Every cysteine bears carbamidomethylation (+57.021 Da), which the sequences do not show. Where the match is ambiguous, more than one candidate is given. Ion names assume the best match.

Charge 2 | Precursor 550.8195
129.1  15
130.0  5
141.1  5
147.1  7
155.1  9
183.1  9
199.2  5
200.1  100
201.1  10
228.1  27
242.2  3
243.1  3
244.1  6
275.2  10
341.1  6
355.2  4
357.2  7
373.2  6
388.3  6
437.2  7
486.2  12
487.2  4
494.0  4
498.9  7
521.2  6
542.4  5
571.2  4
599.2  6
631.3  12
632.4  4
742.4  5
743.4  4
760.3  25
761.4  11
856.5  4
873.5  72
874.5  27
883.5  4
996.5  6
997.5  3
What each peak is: 147.1 -> y1, 275.2 -> y2, 388.3 -> y3, 631.3 -> y5, 760.3 -> y6, 874.5 -> y7, 341.1 -> b3, 129.1 -> y1-H2O, 742.4 -> y6-H2O, 856.5 -> y7-H2O, 199.2 -> a2, 632.4 -> y5 iso1, 761.4 -> y6 iso1
Top candidate: LLNEN(deam)QIKK (50%); else LLNENQ(deam)IKK (50%)
The site of the modification is ambiguous.
Observed mass: 1099.624 Da

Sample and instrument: Taxonomy: Plasmodium berghei anka. Recorded for this sample: strain: ANKA. Low-resolution MS/MS; allow 0.5 m/z on fragment masses.